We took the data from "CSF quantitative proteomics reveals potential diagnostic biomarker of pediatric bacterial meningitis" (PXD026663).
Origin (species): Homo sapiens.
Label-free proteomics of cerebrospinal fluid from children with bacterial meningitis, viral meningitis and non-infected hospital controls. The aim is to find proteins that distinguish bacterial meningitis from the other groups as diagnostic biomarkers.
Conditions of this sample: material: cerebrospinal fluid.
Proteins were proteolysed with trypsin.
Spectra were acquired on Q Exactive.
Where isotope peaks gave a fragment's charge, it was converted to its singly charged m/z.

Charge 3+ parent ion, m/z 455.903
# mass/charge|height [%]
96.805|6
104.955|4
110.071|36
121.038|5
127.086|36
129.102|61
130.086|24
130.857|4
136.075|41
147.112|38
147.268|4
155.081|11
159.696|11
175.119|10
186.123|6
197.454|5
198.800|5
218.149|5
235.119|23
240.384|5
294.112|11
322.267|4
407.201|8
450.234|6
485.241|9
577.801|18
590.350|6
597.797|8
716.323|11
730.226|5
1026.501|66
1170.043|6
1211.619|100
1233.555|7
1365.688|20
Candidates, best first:
1) GPGKGPRPFHC(+57.02)R (99%)
Chemical formula: C59H92N22O14S | Calculated mass: 1364.6884 Da | Bonds covered: 6 of 11 | Species: Homo sapiens | Residues the ladder does not order: G1-P2, P6-R7, P8-C11
Identified fragments:
175.12 y1
716.32 y5
485.24 y7^2
1026.50 y8
577.80 y9^2
1211.62 y10
155.08 b2
597.80 y10-NH3^2
127.09 a2
1365.69 precursor
186.12 GK internal
110.07 imm H